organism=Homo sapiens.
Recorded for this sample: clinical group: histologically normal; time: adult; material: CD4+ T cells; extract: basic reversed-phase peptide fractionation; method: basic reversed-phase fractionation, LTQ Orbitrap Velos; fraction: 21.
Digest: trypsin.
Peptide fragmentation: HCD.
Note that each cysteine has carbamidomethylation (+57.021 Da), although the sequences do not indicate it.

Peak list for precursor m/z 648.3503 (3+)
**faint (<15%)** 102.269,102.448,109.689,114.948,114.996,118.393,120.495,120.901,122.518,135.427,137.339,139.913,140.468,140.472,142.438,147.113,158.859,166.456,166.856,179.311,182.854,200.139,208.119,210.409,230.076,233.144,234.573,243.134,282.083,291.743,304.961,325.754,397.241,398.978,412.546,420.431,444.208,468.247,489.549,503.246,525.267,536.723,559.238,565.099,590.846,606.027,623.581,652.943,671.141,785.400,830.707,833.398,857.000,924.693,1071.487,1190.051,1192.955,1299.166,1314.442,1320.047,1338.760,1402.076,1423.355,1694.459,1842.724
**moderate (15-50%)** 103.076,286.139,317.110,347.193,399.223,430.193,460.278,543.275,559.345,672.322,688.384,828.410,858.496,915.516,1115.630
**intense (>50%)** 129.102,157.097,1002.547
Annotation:
y1 147.113
y3 347.193
y4 460.278
y5 559.345
y6 688.384
y8 858.496
y9 915.516
y10 1002.547
y11 1115.630
b1 157.097
b2 286.139
b3 399.223
b7 828.410
b4-H2O 468.247
a1 129.102
internal-DN 230.076
internal-EL 243.134
internal-SDN 317.110
internal-LSDN 430.193
Leading candidate: (+43.01)-LELSDNIISGGLEVLAEK
P(correct): 0.99
Modified residues: carbamylation on the N-terminus; Formula: C84H143N21O31; Calculated monoisotopic mass: 1942.0259 Da; Precursor mass error: +1.6 ppm; Backbone bonds with an ion: 12 of 17; Protein match: Acidic leucine-rich nuclear phosphoprotein 32 family member E (ANP32E, Q9BTT0); Protein's organism: Homo sapiens